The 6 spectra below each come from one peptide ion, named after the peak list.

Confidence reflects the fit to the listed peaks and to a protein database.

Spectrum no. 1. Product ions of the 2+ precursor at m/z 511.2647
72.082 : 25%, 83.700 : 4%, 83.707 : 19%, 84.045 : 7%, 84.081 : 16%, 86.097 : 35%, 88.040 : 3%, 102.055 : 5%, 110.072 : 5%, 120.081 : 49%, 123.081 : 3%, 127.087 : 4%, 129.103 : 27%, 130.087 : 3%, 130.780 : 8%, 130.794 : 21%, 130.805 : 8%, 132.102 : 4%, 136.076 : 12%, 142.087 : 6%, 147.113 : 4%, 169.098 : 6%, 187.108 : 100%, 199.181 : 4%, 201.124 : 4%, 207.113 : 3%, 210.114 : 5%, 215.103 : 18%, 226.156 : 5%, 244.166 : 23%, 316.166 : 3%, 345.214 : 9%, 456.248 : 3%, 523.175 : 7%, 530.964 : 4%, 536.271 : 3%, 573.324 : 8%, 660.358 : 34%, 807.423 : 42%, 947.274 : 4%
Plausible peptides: {"DVFSVETPK": "99%"}
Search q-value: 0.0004
Source protein: Microtubule-actin cross-linking factor 1, isoforms 1/2/3/4/5 (MACF1, Q9UPN3)
Stretches of unproven order: D1-V2, V5-E6
Matched peaks: 72.08: imm. V | 84.05: imm. E-H2O | 84.08: imm. K-NH3 | 88.04: a1 | 102.06: imm. E | 120.08: imm. F | 129.10: y1-H2O | 130.09: y1-NH3 | 147.11: y1 | 187.11: a2 | 215.10: b2 | 226.16: y2-H2O | 244.17: y2 | 345.21: y3 | 456.25: y4-H2O | 573.32: y5 | 660.36: y6 | 807.42: y7

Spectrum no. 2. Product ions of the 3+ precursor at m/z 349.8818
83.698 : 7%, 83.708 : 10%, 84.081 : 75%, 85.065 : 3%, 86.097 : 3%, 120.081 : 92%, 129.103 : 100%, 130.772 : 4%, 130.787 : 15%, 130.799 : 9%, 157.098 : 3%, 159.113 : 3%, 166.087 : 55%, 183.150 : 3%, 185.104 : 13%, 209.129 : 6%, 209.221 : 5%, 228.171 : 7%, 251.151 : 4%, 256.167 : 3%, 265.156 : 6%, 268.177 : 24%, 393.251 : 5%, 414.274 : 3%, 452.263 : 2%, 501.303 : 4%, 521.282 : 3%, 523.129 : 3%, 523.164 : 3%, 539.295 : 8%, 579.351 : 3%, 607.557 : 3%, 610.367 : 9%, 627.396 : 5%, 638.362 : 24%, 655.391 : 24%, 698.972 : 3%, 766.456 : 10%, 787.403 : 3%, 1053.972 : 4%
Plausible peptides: {"KRPSSVKVF": "99%"}
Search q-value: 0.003
Source protein: Heterogeneous nuclear ribonucleoprotein L (HNRNPL, P14866)
Stretches of unproven order: K1-S4, S5-V6
Matched peaks: 84.08: imm. K-NH3 | 120.08: imm. F | 166.09: y1 | 228.17: VK internal | 265.16: y2 | 268.18: b2-NH3 | 393.25: y3 | 414.27: SVKV internal | 452.26: b4-NH3 | 539.30: b5-NH3 | 579.35: y5 | 627.40: a6 | 638.36: b6-NH3 | 655.39: b6 | 766.46: b7-NH3

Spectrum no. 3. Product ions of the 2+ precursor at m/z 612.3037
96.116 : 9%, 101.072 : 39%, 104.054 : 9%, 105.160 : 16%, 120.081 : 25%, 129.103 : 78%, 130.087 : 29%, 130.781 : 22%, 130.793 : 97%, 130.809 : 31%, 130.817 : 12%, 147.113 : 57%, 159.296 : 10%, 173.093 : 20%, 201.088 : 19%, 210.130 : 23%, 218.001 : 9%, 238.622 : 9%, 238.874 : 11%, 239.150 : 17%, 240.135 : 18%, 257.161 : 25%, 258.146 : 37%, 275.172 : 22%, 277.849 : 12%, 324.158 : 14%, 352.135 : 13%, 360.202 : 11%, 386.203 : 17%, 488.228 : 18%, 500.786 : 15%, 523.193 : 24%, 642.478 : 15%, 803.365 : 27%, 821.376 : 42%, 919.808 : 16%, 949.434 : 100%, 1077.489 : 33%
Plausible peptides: {"EAMRWFQQK": "99%"}
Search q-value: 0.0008
Source protein: Large ribosomal subunit protein uL5 (RPL11, P62913)
Stretches of unproven order: E1-A2, M3-R4, W5-F6
Matched peaks: 101.07: imm. Q | 104.05: imm. M | 120.08: imm. F | 129.10: y1-H2O | 130.09: y1-NH3 | 147.11: y1 | 173.09: a2 | 201.09: b2 | 257.16: y2-H2O | 258.15: y2-NH3 | 275.17: y2 | 386.20: y3-NH3 | 488.23: b4 | 803.37: b6-H2O | 821.38: b6 | 949.43: b7 | 1077.49: b8

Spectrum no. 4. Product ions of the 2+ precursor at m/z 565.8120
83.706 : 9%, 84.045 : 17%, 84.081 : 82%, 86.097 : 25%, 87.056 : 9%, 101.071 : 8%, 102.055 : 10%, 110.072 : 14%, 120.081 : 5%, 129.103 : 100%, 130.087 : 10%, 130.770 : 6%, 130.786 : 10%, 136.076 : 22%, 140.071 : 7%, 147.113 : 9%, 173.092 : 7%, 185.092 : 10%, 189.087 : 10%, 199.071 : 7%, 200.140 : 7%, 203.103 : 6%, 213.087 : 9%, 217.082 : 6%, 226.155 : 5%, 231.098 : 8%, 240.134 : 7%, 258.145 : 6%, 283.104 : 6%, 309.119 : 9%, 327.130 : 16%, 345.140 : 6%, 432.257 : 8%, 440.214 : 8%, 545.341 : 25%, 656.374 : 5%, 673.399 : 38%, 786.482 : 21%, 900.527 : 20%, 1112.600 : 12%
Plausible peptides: {"ETNLQLREK": "99%"}
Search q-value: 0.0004
Source protein: Progesterone-induced-blocking factor 1 (PIBF1, Q8WXW3)
Stretches of unproven order: E1-T2, R7-E8
Matched peaks: 84.05: imm. E-H2O | 84.08: imm. K-NH3 | 86.10: imm. L/I | 87.06: imm. N | 101.07: imm. Q | 102.06: a1 | 129.10: y1-H2O | 130.09: y1-NH3 | 147.11: y1 | 203.10: a2 | 213.09: b2-H2O | 231.10: b2 | 258.15: y2-H2O | 327.13: b3-H2O | 345.14: b3 | 432.26: y3 | 440.21: b4-H2O | 545.34: y4 | 656.37: y5-NH3 | 673.40: y5 | 786.48: y6 | 900.53: y7

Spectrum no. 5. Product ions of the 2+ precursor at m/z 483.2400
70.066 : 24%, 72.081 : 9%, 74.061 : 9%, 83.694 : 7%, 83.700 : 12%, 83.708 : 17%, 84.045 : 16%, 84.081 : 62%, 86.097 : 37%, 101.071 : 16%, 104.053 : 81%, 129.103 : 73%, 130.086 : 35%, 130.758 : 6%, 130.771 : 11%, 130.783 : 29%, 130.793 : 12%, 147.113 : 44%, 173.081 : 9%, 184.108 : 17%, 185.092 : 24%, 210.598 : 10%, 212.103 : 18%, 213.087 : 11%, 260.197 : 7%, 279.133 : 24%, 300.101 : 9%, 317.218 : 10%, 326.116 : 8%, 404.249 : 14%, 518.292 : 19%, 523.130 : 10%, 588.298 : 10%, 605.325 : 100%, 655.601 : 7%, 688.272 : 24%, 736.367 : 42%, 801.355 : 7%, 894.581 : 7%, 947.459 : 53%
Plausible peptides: {"QTMSNSGIK": "99%"}
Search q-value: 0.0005
Source protein: Aminoacyl tRNA synthase complex-interacting multifunctional protein 1 (AIMP1, Q12904)
Stretches of unproven order: Q1-T2
Matched peaks: 74.06: imm. T | 84.05: imm. Q-NH3 | 84.08: imm. K-NH3 | 86.10: imm. L/I | 101.07: a1 | 104.05: imm. M | 129.10: y1-H2O | 130.09: y1-NH3 | 147.11: y1 | 212.10: b2-H2O | 213.09: b2-NH3 | 260.20: y2 | 317.22: y3 | 404.25: y4 | 518.29: y5 | 588.30: y6-NH3 | 605.33: y6 | 688.27: b7-H2O | 736.37: y7 | 801.36: b8-H2O

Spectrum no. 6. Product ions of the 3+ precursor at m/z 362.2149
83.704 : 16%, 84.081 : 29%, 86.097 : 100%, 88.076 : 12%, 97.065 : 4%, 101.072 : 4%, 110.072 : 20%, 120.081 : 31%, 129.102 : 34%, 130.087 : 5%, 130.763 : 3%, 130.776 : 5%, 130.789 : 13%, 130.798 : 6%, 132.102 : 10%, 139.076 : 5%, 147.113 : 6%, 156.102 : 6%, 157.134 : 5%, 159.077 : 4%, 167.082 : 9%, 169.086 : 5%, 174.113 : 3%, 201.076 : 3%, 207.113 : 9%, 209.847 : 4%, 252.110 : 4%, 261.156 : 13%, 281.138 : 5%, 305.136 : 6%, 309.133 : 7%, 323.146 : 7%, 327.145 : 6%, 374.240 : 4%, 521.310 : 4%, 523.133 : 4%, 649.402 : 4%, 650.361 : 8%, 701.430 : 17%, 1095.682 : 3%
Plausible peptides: {"HNAIKFLNK": "99%"}
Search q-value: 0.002
Source protein: Translation initiation factor eIF2B subunit delta (EIF2B4, Q9UI10)
Stretches of unproven order: H1-N2
Matched peaks: 84.08: imm. K-NH3 | 86.10: imm. L/I | 110.07: imm. H | 120.08: imm. F | 129.10: y1-H2O | 130.09: y1-NH3 | 147.11: y1 | 252.11: b2 | 261.16: y2 | 305.14: b3-H2O | 323.15: b3 | 374.24: y3 | 521.31: y4 | 649.40: y5

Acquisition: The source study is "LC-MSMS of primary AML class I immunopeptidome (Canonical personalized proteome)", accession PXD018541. Derived from Homo sapiens. About 98 million thawed leukemic blasts were snap-frozen. MHC class I peptides were immunopurified and analysed by label-free LC-MS/MS on a Q Exactive HF, mostly in two technical replicates per sample. Which protease was used? None; the peptides were measured undigested. Instrument for these spectra: Q Exactive HF.